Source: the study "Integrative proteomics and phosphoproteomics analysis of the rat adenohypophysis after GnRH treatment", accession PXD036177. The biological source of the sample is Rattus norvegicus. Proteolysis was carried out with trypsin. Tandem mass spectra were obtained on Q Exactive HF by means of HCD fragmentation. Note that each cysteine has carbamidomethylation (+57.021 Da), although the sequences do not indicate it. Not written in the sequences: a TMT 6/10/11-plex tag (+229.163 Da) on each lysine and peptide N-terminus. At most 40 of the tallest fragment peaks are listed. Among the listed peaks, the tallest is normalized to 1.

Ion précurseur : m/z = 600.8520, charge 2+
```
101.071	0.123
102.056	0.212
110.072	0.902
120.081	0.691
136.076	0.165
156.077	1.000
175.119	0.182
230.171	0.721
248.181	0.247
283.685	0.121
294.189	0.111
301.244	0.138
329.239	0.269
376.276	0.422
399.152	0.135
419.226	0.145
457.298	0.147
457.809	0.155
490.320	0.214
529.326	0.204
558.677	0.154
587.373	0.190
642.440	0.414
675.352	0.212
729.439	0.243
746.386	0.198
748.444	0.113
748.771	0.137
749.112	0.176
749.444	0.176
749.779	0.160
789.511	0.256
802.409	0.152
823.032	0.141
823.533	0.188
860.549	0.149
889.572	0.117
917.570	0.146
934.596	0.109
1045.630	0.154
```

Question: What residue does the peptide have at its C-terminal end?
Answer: Histidine (H).

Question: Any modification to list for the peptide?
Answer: No, there is none to report.

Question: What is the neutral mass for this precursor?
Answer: The expression (m/z − 1.00728) × 2 evaluates to 1199.689 Da.

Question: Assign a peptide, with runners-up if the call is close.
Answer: VTVLFAGQH, 99%

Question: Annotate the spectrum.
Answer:
- 156.077: y_1
- 329.239: b_1
- 642.440: b_4
- 789.511: b_5
- 860.549: b_6
- 917.570: b_7
- 1045.630: b_8
- 301.244: a_1
- 889.572: a_7
- 101.071: immonium Q
- 110.072: immonium H
- 120.081: immonium F
- 230.171: intact tag

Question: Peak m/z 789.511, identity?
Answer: The identity of the m/z 789.511 peak is b_5: the first 5 residues (VTVLF), charge 1+.

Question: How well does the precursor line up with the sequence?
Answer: Calculated m/z: 600.8506; error: +2.4 ppm.